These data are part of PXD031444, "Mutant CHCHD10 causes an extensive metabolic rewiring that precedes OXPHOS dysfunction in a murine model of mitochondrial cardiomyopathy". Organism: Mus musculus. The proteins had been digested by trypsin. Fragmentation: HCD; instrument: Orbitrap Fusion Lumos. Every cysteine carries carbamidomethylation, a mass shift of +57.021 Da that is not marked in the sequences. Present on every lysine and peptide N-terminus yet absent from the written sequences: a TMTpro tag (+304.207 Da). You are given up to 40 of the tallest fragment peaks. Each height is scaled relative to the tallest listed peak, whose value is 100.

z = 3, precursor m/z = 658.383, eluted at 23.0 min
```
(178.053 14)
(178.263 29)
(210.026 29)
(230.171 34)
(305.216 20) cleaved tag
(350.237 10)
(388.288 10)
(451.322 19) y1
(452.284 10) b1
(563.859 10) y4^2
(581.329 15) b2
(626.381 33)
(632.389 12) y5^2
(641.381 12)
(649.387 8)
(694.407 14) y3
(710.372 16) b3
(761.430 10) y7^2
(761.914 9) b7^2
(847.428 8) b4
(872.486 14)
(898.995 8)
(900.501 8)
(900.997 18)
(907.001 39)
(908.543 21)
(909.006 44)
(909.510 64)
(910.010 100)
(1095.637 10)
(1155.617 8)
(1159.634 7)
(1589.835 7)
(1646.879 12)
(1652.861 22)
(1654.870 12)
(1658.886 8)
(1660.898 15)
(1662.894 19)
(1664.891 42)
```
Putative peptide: FEEHKNEK [confident, 99%]
Modified residues: only the fixed ones
Formula: C70[13C]21H144N16[15N]6O25
Calculated monoisotopic mass: 1972.1200 Da
Matched intensity: 18%
Backbone bonds with an ion: 6 of 7
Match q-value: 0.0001
Species: Mus musculus
Observed mass: 1972.127 Da
Stretches of unproven order: N6-E7